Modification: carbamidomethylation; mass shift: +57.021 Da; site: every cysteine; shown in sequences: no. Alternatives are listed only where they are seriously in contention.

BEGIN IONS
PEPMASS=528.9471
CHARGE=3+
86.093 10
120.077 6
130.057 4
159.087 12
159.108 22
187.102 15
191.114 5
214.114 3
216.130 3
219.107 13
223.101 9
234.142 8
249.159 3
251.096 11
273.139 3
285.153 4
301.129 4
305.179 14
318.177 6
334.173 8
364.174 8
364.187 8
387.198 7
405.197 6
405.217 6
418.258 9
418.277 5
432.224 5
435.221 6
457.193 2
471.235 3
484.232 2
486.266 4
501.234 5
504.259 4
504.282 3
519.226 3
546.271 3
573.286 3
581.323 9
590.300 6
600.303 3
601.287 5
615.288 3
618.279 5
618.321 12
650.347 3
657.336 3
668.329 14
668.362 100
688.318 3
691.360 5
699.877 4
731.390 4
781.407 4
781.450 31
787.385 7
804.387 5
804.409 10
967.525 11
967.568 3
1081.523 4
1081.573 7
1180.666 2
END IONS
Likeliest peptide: SVFAVNWISYLASK (confidence 0.99)
Molecular formula: C76H113N17O20
Precursor error: -9.6 ppm
Share of listed intensity explained: 56%
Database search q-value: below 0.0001
Protein match: Prolyl endopeptidase FAP (FAP, Q12884)
Protein's organism: Homo sapiens
Order taken from the database: S1-V2, Y10-L11, S13-K14
Interpreted peaks:
  668.362 y6
  781.450 y7
  305.179 y3
  618.321 b6
  967.525 y8
  804.409 b7
  581.323 y5
  364.187 internal-ISY
  334.173 b3
  234.142 y2
  387.198 b4-18
  1081.573 y9
  787.385 b7-17
  435.221 internal-SYLA
  405.217 b4
  601.287 b6-17
  691.360 y12-17^2
  432.224 internal-FAVN
  486.266 b5-18
  285.153 internal-AVN
  301.129 internal-NW
  699.877 y12^2
  600.303 b6-18
  504.282 b5
  650.347 y6-18
  471.235 internal-AVNW

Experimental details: Sample organism: Homo sapiens. Digested with trypsin. Measured on TripleTOF 5600.